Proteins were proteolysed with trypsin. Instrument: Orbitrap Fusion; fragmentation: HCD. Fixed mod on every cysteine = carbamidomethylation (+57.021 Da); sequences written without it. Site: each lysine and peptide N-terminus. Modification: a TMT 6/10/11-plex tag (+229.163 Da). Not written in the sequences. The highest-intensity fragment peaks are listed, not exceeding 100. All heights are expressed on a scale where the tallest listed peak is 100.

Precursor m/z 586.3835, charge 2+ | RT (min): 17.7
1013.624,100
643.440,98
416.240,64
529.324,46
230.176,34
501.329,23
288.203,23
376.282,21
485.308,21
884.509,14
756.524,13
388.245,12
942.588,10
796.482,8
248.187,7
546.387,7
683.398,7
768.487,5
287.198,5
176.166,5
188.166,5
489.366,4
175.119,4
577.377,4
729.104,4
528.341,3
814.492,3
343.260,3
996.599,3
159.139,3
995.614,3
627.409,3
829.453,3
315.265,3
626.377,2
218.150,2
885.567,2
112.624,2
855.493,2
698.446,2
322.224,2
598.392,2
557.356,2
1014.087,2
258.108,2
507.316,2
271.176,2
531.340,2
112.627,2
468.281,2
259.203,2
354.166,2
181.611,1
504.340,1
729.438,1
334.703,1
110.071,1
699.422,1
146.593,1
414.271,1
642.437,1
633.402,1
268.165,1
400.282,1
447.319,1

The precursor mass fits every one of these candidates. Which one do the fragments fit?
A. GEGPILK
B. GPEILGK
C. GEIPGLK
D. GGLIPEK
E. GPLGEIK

Answer C: GEIPGLK. The b and y ions that match come to 7 for A, 5 for B, 12 for C, 3 for D and 5 for E.

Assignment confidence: 99%
Identified fragments:
643.440 → y4
416.240 → b2
529.324 → b3
501.329 → a3
376.282 → y1
756.524 → y5
388.245 → a2
796.482 → b6
546.387 → y3
683.398 → b5
768.487 → a6
287.198 → b1
489.366 → y2
577.377 → parent-H2O²⁺
626.377 → b4
885.567 → y6
322.224 → y4²⁺
259.203 → a1